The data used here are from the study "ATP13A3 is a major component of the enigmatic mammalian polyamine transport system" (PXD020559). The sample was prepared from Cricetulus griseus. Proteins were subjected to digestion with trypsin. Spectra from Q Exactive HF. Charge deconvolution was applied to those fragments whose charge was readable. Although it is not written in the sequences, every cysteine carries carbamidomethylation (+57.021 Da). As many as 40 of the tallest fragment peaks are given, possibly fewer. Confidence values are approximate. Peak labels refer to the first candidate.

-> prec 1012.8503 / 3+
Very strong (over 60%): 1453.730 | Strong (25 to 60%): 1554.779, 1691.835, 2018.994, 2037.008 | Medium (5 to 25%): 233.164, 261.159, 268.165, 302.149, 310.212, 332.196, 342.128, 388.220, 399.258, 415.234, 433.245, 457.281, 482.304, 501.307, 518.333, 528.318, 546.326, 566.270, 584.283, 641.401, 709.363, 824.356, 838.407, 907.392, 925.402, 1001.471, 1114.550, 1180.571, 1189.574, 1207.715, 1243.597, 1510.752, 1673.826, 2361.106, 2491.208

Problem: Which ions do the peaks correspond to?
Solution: {"y12": 1453.730, "y13": 1554.779, "y17": 2037.008, "y17-18": 2018.994, "y14": 1691.835, "b2": 261.159, "a2": 233.164, "b4-18": 415.234, "b5-18": 528.318, "y14-18": 1673.826, "y9": 1114.550, "y20-17": 2361.106, "y8": 1001.471, "y20^2+": 1189.574, "int PED": 342.128, "y6": 709.363, "b5": 546.326, "int ATLL": 399.258, "y7": 838.407, "b4": 433.245, "y10": 1243.597, "b6-18": 641.401, "a5": 518.333, "int PTFHT": 584.283, "b3": 332.196, "y20-18^2+": 1180.571}

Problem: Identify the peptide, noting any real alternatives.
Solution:
1) LFATLLPEDPTFHTPLELYEYAQATR [99%]

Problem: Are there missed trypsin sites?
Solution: Missed cleavages: none.

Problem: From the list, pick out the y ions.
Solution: y6, y7, y8, y9, y10, y12, y13, y14, y17 and y20.

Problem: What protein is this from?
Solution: Galectin-3-binding protein (Lgals3bp, G3H3E4), residues 246 to 271.